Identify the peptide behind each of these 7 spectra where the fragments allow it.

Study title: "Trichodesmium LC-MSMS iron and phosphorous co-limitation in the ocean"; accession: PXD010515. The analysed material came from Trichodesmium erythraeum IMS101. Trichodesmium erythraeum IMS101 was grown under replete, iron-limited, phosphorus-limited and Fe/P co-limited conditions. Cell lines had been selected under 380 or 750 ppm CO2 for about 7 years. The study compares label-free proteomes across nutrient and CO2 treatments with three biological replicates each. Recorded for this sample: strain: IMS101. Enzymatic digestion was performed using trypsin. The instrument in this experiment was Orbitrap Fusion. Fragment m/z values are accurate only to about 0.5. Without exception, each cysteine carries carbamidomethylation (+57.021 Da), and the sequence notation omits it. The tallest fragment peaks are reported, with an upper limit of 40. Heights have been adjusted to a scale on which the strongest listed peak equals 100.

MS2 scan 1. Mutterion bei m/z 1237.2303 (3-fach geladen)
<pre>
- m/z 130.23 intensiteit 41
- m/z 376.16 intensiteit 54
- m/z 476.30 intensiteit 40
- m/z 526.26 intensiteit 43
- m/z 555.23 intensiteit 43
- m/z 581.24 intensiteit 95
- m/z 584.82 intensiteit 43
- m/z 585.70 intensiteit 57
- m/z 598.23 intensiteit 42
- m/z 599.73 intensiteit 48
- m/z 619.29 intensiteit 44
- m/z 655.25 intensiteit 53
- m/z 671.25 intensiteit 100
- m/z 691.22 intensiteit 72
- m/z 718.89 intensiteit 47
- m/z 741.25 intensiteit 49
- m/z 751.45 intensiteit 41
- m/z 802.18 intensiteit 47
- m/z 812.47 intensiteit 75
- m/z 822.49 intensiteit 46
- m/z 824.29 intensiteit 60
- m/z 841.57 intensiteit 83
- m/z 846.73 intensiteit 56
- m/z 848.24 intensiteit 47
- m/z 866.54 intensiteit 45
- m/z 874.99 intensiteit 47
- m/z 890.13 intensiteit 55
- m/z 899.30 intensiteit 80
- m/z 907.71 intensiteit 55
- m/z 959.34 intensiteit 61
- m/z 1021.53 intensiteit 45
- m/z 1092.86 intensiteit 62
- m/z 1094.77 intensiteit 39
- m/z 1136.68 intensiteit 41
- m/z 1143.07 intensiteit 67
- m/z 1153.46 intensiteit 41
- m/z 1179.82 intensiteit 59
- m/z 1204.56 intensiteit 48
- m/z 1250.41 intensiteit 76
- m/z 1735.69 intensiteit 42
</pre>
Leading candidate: unknown

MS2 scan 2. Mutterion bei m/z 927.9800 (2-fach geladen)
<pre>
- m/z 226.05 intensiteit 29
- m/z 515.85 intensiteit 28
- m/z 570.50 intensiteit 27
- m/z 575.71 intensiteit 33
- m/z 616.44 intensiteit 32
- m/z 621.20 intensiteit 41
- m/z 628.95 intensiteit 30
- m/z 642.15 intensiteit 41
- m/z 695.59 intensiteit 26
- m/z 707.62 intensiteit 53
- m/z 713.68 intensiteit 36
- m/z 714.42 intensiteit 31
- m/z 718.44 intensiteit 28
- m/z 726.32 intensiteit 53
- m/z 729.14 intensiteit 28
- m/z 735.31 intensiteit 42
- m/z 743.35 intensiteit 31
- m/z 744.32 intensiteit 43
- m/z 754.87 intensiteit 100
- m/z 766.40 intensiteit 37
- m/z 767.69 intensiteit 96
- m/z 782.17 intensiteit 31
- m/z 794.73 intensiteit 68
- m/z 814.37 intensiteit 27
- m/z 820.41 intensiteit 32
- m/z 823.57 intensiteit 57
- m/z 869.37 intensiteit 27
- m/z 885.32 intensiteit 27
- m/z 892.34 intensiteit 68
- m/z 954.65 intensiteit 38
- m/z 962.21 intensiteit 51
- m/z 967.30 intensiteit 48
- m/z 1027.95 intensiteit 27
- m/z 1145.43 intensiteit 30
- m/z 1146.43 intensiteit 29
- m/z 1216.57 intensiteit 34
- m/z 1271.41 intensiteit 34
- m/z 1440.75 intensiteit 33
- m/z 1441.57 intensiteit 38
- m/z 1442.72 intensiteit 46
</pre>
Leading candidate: no confident match

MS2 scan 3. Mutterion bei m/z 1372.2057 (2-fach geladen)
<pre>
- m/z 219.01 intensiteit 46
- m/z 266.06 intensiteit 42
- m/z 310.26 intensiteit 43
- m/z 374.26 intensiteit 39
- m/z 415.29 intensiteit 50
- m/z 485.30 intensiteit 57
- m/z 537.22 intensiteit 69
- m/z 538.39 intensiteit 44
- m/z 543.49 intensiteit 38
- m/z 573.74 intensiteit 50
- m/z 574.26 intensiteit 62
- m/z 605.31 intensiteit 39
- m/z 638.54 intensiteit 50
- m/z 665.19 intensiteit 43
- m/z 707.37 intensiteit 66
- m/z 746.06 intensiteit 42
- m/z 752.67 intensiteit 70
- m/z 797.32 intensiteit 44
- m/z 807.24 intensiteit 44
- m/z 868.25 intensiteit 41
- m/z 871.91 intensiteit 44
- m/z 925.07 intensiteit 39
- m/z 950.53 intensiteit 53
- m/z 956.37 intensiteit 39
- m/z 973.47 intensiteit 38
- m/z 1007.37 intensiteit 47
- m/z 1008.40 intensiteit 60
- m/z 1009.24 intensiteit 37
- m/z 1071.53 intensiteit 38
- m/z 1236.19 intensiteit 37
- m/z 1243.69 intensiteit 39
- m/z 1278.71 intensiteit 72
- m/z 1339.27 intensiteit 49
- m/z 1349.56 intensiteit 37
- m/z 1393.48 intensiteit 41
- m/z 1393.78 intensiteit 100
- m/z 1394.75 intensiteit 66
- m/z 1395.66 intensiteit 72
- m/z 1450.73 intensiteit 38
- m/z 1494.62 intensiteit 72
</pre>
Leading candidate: no peptide assigned

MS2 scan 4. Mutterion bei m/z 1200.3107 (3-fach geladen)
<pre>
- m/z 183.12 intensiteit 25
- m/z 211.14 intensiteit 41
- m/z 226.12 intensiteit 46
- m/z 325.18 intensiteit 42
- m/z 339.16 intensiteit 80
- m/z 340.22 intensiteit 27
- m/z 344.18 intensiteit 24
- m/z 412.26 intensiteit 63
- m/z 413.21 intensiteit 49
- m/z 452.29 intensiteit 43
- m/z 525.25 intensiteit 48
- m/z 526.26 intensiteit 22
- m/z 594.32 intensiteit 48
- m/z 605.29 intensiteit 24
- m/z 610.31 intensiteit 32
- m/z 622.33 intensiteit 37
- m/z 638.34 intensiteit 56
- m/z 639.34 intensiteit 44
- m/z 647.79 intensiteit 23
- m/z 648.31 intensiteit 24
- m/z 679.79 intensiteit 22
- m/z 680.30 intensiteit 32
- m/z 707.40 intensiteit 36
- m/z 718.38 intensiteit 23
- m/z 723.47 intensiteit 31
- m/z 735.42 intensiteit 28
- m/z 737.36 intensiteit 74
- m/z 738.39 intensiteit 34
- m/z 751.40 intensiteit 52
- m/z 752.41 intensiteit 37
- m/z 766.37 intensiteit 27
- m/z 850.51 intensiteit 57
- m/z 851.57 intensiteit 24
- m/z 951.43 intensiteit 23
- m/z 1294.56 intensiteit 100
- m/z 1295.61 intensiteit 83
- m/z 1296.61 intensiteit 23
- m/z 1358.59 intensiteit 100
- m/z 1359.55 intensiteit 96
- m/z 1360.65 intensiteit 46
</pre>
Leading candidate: LPQLWLVTSGSQPVPLNSPLIPGVSHSSLWGM[Oxidation]GK
Confidence: 90%
Chemical formula: C165H260N42O46S
Monoisotopic mass: 3597.9018 Da
Matched intensity: 40%
Source protein: Beta-ketoacyl synthase (Tery_3819, Q10Y11)
Species: Trichodesmium erythraeum
Fragment matches:
594.32	y5
707.40	y6
1358.59	y13
679.79	y13++
211.14	b2
339.16	b3
452.29	b4
638.34	b5
751.40	b6
850.51	b7
951.43	b8
183.12	a2
851.57	b7 isotope
1359.55	y13 isotope

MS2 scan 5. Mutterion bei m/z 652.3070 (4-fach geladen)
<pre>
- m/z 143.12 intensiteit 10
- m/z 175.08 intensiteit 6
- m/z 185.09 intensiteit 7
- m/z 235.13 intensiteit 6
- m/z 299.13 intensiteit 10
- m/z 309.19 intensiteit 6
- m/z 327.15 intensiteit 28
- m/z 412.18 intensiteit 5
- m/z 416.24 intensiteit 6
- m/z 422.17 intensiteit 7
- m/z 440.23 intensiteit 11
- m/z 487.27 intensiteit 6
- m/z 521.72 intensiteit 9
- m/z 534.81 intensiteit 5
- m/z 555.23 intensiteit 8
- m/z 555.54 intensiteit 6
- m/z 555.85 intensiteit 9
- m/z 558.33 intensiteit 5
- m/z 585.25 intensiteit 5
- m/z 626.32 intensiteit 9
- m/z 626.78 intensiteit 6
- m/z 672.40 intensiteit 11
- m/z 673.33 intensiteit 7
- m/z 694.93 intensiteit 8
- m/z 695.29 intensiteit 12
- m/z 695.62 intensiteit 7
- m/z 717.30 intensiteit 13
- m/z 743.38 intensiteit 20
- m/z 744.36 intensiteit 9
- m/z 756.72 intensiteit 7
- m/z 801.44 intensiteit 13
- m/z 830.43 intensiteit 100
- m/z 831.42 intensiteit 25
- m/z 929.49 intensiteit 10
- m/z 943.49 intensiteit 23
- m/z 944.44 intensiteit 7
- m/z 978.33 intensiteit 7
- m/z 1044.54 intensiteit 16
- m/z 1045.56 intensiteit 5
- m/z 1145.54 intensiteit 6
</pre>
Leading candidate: not identified

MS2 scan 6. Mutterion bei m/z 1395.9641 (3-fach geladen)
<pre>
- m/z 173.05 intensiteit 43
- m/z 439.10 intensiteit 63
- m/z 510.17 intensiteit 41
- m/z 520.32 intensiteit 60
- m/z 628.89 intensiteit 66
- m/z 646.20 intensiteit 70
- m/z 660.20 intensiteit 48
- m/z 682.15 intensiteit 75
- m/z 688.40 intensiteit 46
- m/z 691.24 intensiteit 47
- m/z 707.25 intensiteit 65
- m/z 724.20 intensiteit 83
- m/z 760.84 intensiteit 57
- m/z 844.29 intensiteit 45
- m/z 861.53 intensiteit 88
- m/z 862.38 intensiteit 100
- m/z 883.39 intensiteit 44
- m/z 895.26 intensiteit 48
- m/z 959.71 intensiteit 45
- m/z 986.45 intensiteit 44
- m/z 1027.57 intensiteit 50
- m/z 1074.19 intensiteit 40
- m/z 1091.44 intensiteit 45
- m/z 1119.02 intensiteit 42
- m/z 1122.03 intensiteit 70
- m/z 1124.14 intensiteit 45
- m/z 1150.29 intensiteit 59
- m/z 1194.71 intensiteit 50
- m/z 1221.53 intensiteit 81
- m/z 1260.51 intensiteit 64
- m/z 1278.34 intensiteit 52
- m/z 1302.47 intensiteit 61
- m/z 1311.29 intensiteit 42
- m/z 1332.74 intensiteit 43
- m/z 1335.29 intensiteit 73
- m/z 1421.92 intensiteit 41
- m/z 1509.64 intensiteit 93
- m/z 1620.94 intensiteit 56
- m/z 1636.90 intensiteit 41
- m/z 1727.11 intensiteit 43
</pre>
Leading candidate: no peptide assigned

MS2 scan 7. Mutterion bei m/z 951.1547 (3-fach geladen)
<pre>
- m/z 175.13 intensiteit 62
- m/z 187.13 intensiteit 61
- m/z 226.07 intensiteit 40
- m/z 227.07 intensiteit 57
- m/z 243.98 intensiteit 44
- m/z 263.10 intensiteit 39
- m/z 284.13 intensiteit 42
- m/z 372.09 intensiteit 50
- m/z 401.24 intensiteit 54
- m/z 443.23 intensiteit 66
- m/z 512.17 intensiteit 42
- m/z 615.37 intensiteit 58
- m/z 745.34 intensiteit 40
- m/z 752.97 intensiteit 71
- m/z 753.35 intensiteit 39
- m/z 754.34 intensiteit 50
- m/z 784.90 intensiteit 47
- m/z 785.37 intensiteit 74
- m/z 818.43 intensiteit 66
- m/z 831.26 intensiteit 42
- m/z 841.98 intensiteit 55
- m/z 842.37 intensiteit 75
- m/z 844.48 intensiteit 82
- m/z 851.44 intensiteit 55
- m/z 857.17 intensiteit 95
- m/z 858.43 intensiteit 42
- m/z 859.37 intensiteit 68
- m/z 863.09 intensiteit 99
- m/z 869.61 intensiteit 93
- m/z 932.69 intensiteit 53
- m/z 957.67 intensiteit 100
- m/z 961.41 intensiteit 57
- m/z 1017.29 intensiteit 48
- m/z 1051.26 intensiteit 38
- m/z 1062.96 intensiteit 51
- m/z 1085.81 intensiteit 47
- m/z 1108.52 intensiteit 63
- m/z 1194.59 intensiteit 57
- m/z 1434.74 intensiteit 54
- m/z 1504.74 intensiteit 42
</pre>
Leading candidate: VSVDPETNQTVIAGM[Oxidation]GELHLEILVDR
Confidence: 85%
Chemical formula: C122H203N33O43S
Monoisotopic mass: 2850.4433 Da
Matched intensity: 18%
Source protein: Elongation factor G 1 (fusA1, Q118Z3)
Species: Trichodesmium erythraeum
Fragment matches:
175.13	y1
615.37	y5
784.90	y14++
1062.96	y19++
187.13	b2
401.24	b4
842.37	b8